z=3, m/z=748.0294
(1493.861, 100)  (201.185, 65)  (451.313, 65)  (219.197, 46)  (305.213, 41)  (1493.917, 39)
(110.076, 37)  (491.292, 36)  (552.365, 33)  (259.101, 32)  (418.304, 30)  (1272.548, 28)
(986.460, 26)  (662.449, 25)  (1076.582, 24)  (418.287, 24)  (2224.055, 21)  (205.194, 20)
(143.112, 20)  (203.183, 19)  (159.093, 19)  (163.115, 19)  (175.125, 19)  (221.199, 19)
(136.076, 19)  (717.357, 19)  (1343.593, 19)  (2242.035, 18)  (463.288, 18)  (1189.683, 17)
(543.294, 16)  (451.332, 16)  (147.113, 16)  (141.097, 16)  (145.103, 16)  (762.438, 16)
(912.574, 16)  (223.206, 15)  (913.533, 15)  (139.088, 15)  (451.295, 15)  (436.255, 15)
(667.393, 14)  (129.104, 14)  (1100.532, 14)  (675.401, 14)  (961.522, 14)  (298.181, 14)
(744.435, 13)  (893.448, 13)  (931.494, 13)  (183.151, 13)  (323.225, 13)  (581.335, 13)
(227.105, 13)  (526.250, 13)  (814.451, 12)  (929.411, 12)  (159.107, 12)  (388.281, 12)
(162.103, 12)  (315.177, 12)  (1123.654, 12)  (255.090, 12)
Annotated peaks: 159.093 (imm. W); 463.288 (a1); 491.292 (b1); 543.294 (b7²⁺); 675.401 (b3); 717.357 (y5); 744.435 (b4-H2O); 762.438 (b4); 986.460 (y8); 1100.532 (y9); 1272.548 (y11); 1343.593 (y12)
Proposed peptide: [iTRAQ8plex]-WIASHADGNGPDEWLNR
Confidence: very high, 99%
Elemental formula: C92[13C]7H144N29[15N]O30
Neutral mass: 2241.066 Da
Order not fixed by the main ion series: I2-A3, G10-D12, E13-R17

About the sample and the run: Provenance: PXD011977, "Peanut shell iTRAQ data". The sample was obtained from Arachis hypogaea. Sample conditions: run type: fraction series; material: shell; extract: high-pH reversed-phase peptide fraction; itraq channels: mixed treatment conditions. Peptides were generated by digestion with trypsin. The peptides were measured on TripleTOF 5600.